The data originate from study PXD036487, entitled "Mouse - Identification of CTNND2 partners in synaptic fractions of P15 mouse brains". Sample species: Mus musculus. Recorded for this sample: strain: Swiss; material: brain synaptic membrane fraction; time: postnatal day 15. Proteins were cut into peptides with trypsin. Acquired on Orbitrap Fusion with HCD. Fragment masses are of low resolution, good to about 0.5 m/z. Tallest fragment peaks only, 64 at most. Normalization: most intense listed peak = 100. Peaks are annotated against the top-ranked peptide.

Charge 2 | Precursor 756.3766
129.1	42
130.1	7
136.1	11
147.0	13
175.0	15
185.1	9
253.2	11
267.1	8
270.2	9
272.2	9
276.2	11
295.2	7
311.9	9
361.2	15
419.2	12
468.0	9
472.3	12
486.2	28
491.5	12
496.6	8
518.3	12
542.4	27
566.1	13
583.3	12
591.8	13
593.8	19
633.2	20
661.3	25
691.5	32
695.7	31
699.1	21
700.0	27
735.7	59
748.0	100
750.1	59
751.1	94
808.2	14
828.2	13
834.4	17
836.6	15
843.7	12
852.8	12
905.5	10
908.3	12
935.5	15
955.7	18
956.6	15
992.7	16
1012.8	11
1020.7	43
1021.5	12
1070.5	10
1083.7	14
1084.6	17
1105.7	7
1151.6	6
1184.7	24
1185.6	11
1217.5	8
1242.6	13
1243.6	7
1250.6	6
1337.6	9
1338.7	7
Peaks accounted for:
175.0,y1
361.2,y3
834.4,y8
905.5,y9
992.7,y10
1242.6,y12
700.0,y13^2+
270.2,b2
935.5,b9
1151.6,b11
1250.6,b12
1337.6,b13
472.3,y4-H2O
253.2,b2-NH3
661.3,b6-NH3
136.1,Y immonium
1243.6,y12 iso1
1338.7,b13 iso1
Proposed peptide: LRSYSAGEASEVSR (0.99)
Modifications: none
Formula: C62H102N20O24
Calculated monoisotopic mass: 1510.7376 Da
Explained intensity: 20%
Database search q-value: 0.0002
Neutral mass: 1510.739 Da
Order not shown by the fragments: S3-Y4, G7-A9, S10-E11